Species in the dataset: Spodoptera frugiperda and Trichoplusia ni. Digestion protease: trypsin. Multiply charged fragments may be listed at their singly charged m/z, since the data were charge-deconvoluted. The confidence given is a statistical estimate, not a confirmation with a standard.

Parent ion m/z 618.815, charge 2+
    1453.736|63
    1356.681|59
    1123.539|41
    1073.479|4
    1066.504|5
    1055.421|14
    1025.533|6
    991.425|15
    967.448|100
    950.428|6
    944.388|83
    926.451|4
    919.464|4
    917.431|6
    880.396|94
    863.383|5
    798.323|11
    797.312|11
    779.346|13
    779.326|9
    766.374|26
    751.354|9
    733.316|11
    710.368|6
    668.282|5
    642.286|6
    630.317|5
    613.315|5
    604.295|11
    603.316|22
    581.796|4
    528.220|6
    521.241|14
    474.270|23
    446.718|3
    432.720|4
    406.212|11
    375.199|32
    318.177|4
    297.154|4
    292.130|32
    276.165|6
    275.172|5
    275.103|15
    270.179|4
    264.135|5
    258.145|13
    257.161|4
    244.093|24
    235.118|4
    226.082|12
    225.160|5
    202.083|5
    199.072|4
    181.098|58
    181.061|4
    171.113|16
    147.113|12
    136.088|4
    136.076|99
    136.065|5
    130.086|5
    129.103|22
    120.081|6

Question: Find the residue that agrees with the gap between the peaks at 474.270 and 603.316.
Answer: Spacing 129.046 -> glutamate (E), residue mass 129.043.

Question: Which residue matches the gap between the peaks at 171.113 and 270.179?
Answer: The residue mass of valine (V) is 99.068, which matches the gap of 99.066.

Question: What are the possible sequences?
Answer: LGVSNYEVGGNK (95%)

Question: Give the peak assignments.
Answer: {"y1-H2O": 129.103, "y1-NH3": 130.086, "imm. Y": 136.076, "y1": 147.113, "b2": 171.113, "b3": 270.179, "y3": 318.177, "y4": 375.199, "y5": 474.270, "y6": 603.316, "y7": 766.374, "y8-NH3": 863.383, "y9-NH3": 950.428, "y9": 967.448, "b11-NH3": 1073.479, "y11": 1123.539}